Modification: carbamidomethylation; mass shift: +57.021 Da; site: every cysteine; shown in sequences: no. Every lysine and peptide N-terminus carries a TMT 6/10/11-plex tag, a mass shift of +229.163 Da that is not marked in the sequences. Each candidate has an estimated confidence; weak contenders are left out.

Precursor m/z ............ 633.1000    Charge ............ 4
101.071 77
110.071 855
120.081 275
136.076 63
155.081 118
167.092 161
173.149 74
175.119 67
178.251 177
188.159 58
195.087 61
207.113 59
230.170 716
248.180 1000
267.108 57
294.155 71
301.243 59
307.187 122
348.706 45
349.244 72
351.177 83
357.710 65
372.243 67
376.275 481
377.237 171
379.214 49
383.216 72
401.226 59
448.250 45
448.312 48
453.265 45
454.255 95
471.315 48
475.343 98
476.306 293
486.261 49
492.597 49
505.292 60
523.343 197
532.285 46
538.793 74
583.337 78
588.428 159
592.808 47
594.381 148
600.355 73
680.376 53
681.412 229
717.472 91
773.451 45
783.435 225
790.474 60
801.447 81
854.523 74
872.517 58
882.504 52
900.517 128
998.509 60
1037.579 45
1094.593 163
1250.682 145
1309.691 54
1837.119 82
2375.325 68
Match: FVHTSVHGVGHSFVQSAFK [99%]
Calculated monoisotopic mass: 2528.3694 Da; Mass error: +0.6 ppm; Backbone bonds with an ion: 13 of 18; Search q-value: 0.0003; Protein: Phosphopentomutase (PGM2, Q96G03)
Peak labels:
376.28,y1 +K
523.34,y2 +F
594.38,y3 +A
681.41,y4 +S
377.24,b1 +F
476.31,b2 +V
307.19,b3(2+) +H
357.71,b4(2+) +T
801.45,b5 +S
401.23,b5(2+)
900.52,b6 +V
1037.58,b7 +H
1094.59,b8 +G
1250.68,b10 +VG
348.71,b4-18(2+)
783.44,b5-18
882.50,b6-18
538.79,b8-18(2+)
349.24,a1
448.31,a2
773.45,a5
872.52,a6
167.09,int. HG-28
195.09,int. HG
294.16,int. VHG
351.18,int. HGVG
101.07,Imm-Q
110.07,Imm-H
120.08,Imm-F
230.17,cleaved tag

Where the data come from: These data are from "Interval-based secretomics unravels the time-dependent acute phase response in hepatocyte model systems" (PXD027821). Sample from Homo sapiens. Secretomes dried, processed by SP3, digested with trypsin/LysC, TMT-labelled, pooled, high-pH reversed-phase fractionated into 8 fractions; nanoLC C18 50 cm, DDA on Q Exactive Plus or Orbitrap Fusion Lumos. The sample: material: secretome (cell culture supernatant). Enzyme: trypsin.